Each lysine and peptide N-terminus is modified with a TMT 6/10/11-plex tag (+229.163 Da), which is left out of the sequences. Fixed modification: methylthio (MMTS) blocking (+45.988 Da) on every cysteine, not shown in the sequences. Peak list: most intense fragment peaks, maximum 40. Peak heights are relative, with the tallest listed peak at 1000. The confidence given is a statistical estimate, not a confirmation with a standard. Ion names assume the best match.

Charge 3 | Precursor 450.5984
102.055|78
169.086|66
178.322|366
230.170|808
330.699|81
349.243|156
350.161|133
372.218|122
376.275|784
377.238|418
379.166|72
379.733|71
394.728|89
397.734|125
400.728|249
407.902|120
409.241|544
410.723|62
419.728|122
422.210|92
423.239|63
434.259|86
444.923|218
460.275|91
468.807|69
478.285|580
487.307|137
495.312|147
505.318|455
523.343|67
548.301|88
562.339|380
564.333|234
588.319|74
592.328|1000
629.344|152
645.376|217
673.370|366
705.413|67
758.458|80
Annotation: y1 +K at 376.275 | y2 +E at 505.318 | y3 +G at 562.339 | y4 +T[-18.0106] at 645.376 | y5 +I at 758.458 | y5++ at 379.733 | b1 +F at 377.238 | b2 +T at 478.285 | b3 +N at 592.328 | b4 +I at 705.413 | y2-H2O at 487.307 | b2-H2O at 460.275 | a1 at 349.243 | a3 at 564.333 | precursor-NH3+++ at 444.923 | imm. E at 102.055 | whole tag at 230.170
Candidates:
1) FTNIT[-18.0106]GEK - probable
PTMs: dehydration on T5; Molecular formula: C56[13C]8H102N12[15N]2O17; Theoretical neutral mass: 1348.7756 Da; Precursor mass error: -1.7 ppm; Matched intensity: 63%; Source protein: Titin (Ttn, A2ASS6); Taxon: Mus musculus

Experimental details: In terms of species, the sample is from Mus musculus. The study asks how the natural compound Corylin delays aging in mice, using proteome, phosphoproteome and lysine acetylome profiling of quadriceps, kidney and liver from male and female mice. Young, aged, and aged Corylin-treated mice are compared, with samples multiplexed by TMT 10-plex labeling alongside a pooled reference channel. These runs are the phosphoproteome part. Experimental condition: strain: C57BL/6J; material: quadriceps muscle; extract: TiO2 phosphopeptide enrichment (acetyl-lysine flow-through); sex: female; mixed groups: young, aged, aged + Corylin, pooled reference. The digestion used trypsin. Measured on Orbitrap Fusion Lumos.